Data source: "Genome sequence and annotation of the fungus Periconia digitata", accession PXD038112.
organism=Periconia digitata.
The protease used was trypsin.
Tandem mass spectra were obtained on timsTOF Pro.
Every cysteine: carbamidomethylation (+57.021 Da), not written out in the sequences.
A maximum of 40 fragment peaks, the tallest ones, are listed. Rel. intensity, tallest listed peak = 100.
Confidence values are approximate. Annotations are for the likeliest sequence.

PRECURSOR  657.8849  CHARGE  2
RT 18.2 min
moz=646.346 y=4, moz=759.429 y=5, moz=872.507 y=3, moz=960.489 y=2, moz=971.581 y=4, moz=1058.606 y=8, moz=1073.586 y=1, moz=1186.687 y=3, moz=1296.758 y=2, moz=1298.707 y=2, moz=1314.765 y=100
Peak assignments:
| m/z | ion |
|---|---|
| 646.346 | y6 |
| 759.429 | y7 |
| 872.507 | y8 |
| 971.581 | y9 |
| 1058.606 | y10 |
| 1186.687 | y11 |
| 1314.765 | precursor |
Likeliest peptide: KQSVILASEALR
Conf.: 0.99
Other candidates: -
Modified residues: none | Theoretical neutral mass: 1313.7667 Da | Share of listed intensity explained: 95% | Species: Periconia digitata | Neutral mass: 1313.755 Da